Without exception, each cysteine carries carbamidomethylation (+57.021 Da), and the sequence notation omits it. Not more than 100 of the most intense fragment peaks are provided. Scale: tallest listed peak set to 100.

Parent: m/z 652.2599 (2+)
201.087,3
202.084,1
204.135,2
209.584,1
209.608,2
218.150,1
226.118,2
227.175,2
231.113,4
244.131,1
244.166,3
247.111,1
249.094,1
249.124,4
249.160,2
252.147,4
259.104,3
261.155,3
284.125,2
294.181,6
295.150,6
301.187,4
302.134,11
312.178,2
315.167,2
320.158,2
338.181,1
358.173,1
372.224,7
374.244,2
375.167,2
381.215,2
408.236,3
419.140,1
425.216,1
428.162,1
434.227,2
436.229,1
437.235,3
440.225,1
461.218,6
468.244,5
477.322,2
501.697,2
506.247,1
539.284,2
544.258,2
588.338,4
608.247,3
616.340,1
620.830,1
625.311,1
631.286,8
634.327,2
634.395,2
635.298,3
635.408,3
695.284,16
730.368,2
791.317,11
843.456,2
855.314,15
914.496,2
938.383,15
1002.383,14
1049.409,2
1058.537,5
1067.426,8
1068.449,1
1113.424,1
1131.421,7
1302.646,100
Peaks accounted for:
m/z 244.166: y2
m/z 301.187: y3
m/z 461.218: y4
m/z 608.247: y5
m/z 695.284: y6
m/z 855.314: y7
m/z 428.162: y7++
m/z 1002.383: y8
m/z 501.697: y8++
m/z 1131.421: y9
m/z 302.134: b3
m/z 544.258: y5-CH4SO
m/z 631.286: y6-CH4SO
m/z 791.317: y7-CH4SO
m/z 938.383: y8-CH4SO
m/z 1067.426: y9-CH4SO
m/z 1113.424: y9-H2O
m/z 284.125: b3-H2O
Candidate peptides:
1. TAEFCSM[Oxidation]CGPK - very strong, 99%
Modified residues: oxidation on M7
Elemental formula: C52H82N14O19S3
Theoretical neutral mass: 1302.5043 Da
Bond coverage: 8 of 10
Order not fixed by the main ion series: T1-A2, P10-K11

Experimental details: The study covers Synechococcus sp. and Picosynechococcus sp. PCC 7002. Experimental condition: strain: PCC 7002; material: cells; medium: A+ medium, 37 °C, continuous light; treatment: biotin-phenol 2.5 mM 30 min then H2O2 10 mM 1 min (APEX2 labelling); extract: streptavidin enrichment of biotinylated proteins, on-bead trypsin digest. Protease used: trypsin. Instrument | Q Exactive HF-X. The software merged each recognised isotope cluster into one peak at charge 1.